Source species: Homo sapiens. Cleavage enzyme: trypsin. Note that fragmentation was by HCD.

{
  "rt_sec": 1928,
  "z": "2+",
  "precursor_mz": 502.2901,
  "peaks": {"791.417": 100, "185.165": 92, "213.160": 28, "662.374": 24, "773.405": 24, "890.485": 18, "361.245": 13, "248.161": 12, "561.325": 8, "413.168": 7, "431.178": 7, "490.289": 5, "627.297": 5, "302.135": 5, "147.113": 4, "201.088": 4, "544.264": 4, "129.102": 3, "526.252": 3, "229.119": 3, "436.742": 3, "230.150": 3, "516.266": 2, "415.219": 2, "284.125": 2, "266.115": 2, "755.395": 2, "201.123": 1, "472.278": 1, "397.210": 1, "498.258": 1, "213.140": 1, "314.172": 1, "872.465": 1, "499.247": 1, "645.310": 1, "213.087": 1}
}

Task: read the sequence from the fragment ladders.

Precursor record: m/z 502.2901 | charge 2+ | neutral mass 1002.566 Da.

y series, read from the C-terminus, beginning at water plus a proton (19.018):
y1 147.113: +128.095 = K
y2 248.161: +101.048 = T
y3 361.245: +113.084 = L/I
y4 490.289: +129.044 = E
y5 561.325: +71.036 = A
y6 662.374: +101.049 = T
y7 791.417: +129.043 = tentatively E
y8 890.485: +99.068 = V
Going from the last y ion to the whole peptide (MH+): 113.09 = L/I

Together the steps give LV{129.043}TAELTK, with each open stretch written as its mass. Any L could be I.

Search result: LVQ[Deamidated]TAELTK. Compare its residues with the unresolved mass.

129.043 Da is Q[Deamidated], whose residues add up to 129.043.
Total: 1002.560 Da calculated, 1002.566 Da from the precursor.

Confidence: very strong
Peak identities:
| m/z | ion |
|---|---|
| 129.102 | y1-H2O |
| 147.113 | y1 |
| 185.165 | a2 |
| 201.088 | internal AE |
| 201.123 | internal VQ[Deamidated]-CO |
| 213.160 | b2 |
| 229.119 | internal VQ[Deamidated] |
| 230.150 | y2-H2O |
| 248.161 | y2 |
| 284.125 | internal Q[Deamidated]TA-H2O |
| 302.135 | internal Q[Deamidated]TA |
| 314.172 | internal AEL |
| 361.245 | y3 |
| 415.219 | internal TAEL |
| 431.178 | internal Q[Deamidated]TAE |
| 436.742 | y8-H2O^2+ |
| 472.278 | y4-H2O |
| 490.289 | y4 |
| 561.325 | y5 |
| 662.374 | y6 |
| 773.405 | y7-H2O |
| 791.417 | y7 |
| 890.485 | y8 |